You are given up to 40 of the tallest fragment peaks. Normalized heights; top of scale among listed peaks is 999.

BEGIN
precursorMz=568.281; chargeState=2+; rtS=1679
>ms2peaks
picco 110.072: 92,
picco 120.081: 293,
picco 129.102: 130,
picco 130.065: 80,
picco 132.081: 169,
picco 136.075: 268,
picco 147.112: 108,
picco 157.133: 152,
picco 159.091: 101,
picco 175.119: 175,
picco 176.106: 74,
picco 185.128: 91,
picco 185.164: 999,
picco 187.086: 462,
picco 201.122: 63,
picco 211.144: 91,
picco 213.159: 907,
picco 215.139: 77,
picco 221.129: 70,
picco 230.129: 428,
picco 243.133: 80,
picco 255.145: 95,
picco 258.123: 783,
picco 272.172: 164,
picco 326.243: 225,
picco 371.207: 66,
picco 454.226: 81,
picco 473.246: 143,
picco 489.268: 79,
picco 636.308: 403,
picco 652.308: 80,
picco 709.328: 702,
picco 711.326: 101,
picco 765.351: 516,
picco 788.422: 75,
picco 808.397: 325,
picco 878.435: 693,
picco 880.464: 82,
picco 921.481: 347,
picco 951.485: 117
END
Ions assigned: 175.119 = y1+, 272.172 = y2+, 473.246 = y4+, 636.308 = y5+, 765.351 = y6+, 878.435 = y7+, 258.123 = b2+, 371.207 = b3+, 255.145 = y2-NH3+, 230.129 = a2+, 136.075 = immonium Y, 159.091 = immonium W
Possible sequences:
* AWLEYSNPR, 99%
Molecular formula: C52H74N14O15 | Calculated monoisotopic mass: 1134.5458 Da | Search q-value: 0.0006 | Observed mass: 1134.547 Da | Order not fixed by the main ion series: A1-W2, S6-N7
Probably co-isolated: LVLVGSTGTMR, charge 2, m/z 567.32; its peaks: 213.159 = b2+, 326.243 = b3+, 652.308 = y6+, 709.328 = y7+, 808.397 = y8+, 921.481 = y9+

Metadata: Origin (species): Arabidopsis thaliana. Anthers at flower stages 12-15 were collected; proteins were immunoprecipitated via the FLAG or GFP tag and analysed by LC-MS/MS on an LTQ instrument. Experimental condition: material: anthers; time: flower stage 12-15; genotype: QQS overexpression (35S:QQS-GFP); extract: anti-GFP immunoprecipitation. The digest was prepared with trypsin. Which instrument and fragmentation? LTQ and HCD.